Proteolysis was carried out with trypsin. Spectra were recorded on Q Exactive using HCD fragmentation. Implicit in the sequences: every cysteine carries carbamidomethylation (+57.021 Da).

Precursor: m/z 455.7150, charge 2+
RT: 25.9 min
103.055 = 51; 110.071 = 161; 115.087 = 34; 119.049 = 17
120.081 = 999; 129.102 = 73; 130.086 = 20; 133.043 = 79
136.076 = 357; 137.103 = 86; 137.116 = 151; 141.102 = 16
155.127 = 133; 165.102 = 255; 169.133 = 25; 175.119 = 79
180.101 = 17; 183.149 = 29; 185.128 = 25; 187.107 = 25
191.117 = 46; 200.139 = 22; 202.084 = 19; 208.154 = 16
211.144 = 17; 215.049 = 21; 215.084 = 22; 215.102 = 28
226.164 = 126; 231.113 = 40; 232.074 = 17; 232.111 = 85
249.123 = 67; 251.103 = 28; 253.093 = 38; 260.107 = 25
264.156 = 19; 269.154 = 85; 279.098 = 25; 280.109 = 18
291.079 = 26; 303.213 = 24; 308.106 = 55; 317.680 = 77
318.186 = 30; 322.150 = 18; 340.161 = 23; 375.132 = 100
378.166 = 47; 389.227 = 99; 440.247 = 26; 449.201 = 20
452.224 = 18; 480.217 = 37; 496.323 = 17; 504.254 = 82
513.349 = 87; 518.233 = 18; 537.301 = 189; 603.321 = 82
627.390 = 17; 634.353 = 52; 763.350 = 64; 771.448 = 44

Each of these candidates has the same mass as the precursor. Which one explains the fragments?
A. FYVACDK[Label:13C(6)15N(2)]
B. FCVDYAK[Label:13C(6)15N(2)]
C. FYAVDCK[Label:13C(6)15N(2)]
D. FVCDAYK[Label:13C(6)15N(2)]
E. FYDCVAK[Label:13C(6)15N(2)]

Answer: B, FCVDYAK[Label:13C(6)15N(2)].

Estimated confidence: 99%
Interpreted peaks: 155.127 is y1, 226.164 is y2, 389.227 is y3, 504.254 is y4, 603.321 is y5, 763.350 is y6, 308.106 is b2, 137.116 is y1-H2O, 208.154 is y2-H2O, 280.109 is a2, 187.107 is int(VD-CO), 215.102 is int(VD), 232.111 is int(CV-CO), 251.103 is int(DY-CO), 260.107 is int(CV), 279.098 is int(DY), 375.132 is int(CVD), 378.166 is int(VDY), 449.201 is int(VDYA), 120.081 is imm. F, 133.043 is imm. C(cam), 136.076 is imm. Y